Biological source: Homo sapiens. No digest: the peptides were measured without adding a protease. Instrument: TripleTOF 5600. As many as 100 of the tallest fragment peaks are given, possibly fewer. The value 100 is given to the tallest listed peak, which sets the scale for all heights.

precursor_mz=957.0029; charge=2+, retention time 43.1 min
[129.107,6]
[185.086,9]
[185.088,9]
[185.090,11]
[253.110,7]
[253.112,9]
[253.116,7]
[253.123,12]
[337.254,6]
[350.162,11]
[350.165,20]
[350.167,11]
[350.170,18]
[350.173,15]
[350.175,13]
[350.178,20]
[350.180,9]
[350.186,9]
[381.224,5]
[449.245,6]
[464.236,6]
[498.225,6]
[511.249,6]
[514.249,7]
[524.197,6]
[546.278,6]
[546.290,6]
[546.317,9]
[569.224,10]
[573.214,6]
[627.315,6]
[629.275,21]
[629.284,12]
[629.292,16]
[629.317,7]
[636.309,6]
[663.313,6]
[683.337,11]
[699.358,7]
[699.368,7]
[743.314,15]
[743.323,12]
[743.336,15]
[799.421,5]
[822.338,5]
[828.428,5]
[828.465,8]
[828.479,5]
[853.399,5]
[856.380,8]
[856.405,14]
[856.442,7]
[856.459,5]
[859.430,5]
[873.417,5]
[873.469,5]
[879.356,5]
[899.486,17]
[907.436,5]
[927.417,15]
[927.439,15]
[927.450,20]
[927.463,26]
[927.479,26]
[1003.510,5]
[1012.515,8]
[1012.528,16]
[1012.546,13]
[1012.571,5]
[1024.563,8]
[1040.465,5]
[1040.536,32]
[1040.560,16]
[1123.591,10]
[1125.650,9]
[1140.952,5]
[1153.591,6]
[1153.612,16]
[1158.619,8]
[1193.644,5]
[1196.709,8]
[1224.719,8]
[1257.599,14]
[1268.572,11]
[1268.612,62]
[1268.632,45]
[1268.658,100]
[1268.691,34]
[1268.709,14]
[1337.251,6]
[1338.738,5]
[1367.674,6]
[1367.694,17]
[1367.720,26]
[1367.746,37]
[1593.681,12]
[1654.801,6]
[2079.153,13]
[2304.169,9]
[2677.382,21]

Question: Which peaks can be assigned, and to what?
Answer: [(253.116, "y2+ +SF"), (350.170, "y3+ +P"), (449.245, "y4+ +V"), (546.290, "y5+ +P"), (873.469, "y8+ +IDV"), (629.292, "b5+"), (743.336, "b6+ +N"), (856.405, "b7+ +I"), (927.450, "b8+ +A"), (464.236, "b8++"), (1040.536, "b9+ +I"), (1153.612, "b10+ +I"), (1268.658, "b11+ +D"), (1367.720, "b12+ +V"), (381.224, "b3-H2O+"), (1012.546, "a9+")]

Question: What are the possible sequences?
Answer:
1) IREDDNIAIIDVPVPSF - 99%